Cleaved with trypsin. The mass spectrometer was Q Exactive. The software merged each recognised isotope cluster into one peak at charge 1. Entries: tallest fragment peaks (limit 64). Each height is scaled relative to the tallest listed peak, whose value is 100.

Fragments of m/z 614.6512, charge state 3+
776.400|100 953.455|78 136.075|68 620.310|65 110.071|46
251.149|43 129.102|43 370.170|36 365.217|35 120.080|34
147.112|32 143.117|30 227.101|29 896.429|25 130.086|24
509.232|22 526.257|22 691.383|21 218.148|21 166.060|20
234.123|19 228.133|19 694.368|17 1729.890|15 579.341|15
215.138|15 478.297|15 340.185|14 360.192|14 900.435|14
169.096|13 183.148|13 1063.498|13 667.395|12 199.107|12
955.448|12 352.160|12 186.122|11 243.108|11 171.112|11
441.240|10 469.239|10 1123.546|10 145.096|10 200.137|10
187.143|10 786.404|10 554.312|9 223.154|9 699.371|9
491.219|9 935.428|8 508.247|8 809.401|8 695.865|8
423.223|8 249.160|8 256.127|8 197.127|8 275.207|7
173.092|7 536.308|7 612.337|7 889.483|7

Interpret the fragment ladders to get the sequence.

From precursor m/z 614.6512 and charge 3+, the neutral mass comes to 1840.932 Da.

y-ion series, C-terminus onward, starting at 19.018 (water plus a proton):
y1 147.112: +128.094 = K
y2 218.148: +71.036 = A
y3 365.217: +147.069 = F
y4 478.297: +113.080 = L/I
y5 579.341: +101.044 = T
y6 694.368: +115.027 = D
y7 809.401: +115.033 = D
y8 896.429: +87.028 = S
y9 953.455: +57.026 = G
y11 1123.546: +170.091 = perhaps A + V, or G + L/I (order unknown)
MH+ exceeds the last y ion by 718.39, corresponding to a stretch that the mass alone does not identify

Here is the b series, read from the N-terminus and starting from a proton (1.007):
b2 251.149: +250.142 = perhaps H + L/I (order unknown)
b(n) 620.310: +369.161 = a stretch that the mass alone does not identify
b(n) 776.400: +156.090 = perhaps R, or G + V (order unknown)
b(n) 889.483: +113.083 = L/I

Across the two ladders, b 620.310 to the complement of y 1123.546: 99.09 = V
Across the two ladders, b 776.400 to the complement of y 1123.546: 57.00 = G

Sequence with mass gaps: {250.142}{369.161}VGLGSDDTLFAK. Leu and Ile weigh the same, so both are written L.

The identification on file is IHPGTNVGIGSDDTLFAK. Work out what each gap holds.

Gap 250.142 -> IH (250.143)
Gap 369.161 -> PGTN (369.165)
Total: 1840.932 Da calculated, 1840.932 Da from the precursor.

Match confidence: very high, 99%
Marked peaks: 147.112 (y(1)), 218.148 (y(2)), 365.217 (y(3)), 478.297 (y(4)), 579.341 (y(5)), 694.368 (y(6)), 809.401 (y(7)), 896.429 (y(8)), 953.455 (y(9)), 1123.546 (y(11)), 251.149 (b(2)), 620.310 (b(6)), 360.192 (b(7)^2+), 776.400 (b(8)), 889.483 (b(9)), 129.102 (y(1)-H2O), 130.086 (y(1)-NH3), 200.137 (y(2)-H2O), 935.428 (y(9)-H2O), 223.154 (a(2)), 143.117 (internal GI-CO), 171.112 (internal GI), 187.143 (internal TL-CO), 197.127 (internal TL-H2O), 215.138 (internal TL), 228.133 (internal GIG), 256.127 (internal PGT), 370.170 (internal PGTN), 469.239 (internal PGTNV), 526.257 (internal PGTNVG), 110.071 (H immonium), 120.080 (F immonium)